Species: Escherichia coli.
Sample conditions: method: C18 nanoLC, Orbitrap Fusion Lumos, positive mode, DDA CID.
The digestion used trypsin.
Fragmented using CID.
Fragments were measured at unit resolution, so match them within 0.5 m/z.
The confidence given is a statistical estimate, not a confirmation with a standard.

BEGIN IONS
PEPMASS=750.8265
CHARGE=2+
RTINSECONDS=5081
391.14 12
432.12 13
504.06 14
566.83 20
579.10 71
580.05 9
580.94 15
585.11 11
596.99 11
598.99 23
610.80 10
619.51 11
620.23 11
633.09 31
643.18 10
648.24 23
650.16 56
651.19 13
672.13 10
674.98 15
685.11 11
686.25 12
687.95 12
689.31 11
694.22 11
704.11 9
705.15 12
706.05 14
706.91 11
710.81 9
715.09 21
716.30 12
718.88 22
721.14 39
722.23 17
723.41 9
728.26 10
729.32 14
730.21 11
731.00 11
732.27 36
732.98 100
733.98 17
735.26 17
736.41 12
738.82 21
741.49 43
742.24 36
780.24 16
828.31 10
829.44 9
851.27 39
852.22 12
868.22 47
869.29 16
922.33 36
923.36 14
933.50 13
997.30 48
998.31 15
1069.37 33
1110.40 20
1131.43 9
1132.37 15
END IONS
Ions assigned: 432.12 -> y(3) +EM[+15.9949]H, 579.10 -> y(4) +F, 650.16 -> y(5) +A, 721.14 -> y(6) +A, 868.22 -> y(7) +F, 997.30 -> y(8) +E, 1110.40 -> y(9) +I, 391.14 -> b(3) +FDQ, 504.06 -> b(4) +I, 633.09 -> b(5) +E, 780.24 -> b(6) +F, 851.27 -> b(7) +A, 922.33 -> b(8) +A, 1069.37 -> b(9) +F, 741.49 -> p-H2O++, 580.05 -> y(4) isotope, 651.19 -> y(5) isotope, 722.23 -> y(6) isotope, 852.22 -> b(7) isotope, 869.29 -> y(7) isotope, 923.36 -> b(8) isotope, 998.31 -> y(8) isotope
Putative IDs:
1) FDQIEFAAFEM[+15.9949]H [95%]
Modifications: oxidation on M11
Formula: C69H93N15O21S
Error: -0.4 ppm
Bond coverage: 7 of 11
From protein: Mannonate dehydratase (uxuA, Q8XEG9)
Position in protein: 128-139
Precursor neutral mass: 1499.638 Da
Cleavage: one end was not made by the enzyme
Order taken from the database: F1-Q3, E10-H12